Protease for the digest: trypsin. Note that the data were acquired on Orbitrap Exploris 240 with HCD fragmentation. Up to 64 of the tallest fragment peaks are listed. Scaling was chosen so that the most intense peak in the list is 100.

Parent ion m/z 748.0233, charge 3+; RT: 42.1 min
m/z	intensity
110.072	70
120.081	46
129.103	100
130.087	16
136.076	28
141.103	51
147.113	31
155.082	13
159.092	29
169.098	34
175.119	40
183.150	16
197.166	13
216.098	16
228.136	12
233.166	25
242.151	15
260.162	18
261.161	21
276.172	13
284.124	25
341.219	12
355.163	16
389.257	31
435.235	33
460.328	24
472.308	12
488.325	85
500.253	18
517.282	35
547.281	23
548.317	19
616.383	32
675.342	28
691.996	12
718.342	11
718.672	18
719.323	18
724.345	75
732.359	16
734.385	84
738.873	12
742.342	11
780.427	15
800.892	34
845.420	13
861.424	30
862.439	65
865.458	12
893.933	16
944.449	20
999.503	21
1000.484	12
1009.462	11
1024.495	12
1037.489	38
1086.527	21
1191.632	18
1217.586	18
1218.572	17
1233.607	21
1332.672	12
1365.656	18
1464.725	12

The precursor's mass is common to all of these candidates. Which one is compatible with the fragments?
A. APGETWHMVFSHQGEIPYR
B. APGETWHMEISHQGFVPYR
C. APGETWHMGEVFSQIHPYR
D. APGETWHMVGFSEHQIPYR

A
The b and y ions that match come to 18 for A, 10 for B, 10 for C and 13 for D.

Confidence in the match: secure, 99%
Peak labels:
* 110.072 = H immonium
* 120.081 = F immonium
* 136.076 = Y immonium
* 141.103 = a2
* 155.082 = int(PG)
* 159.092 = W immonium
* 169.098 = b2
* 175.119 = y1
* 284.124 = int(PGE)
* 355.163 = b4
* 435.235 = y3
* 500.253 = y8++
* 548.317 = y4
* 691.996 = y17+++
* 724.345 = y18+++
* 732.359 = y12++
* 734.385 = y6
* 742.342 = prec-NH3+++
* 800.892 = y13++
* 845.420 = y7-NH3
* 862.439 = y7
* 893.933 = y14++
* 944.449 = y15++
* 999.503 = y8
* 1009.462 = b9
* 1037.489 = y17++
* 1086.527 = y9
* 1233.607 = y10
* 1332.672 = y11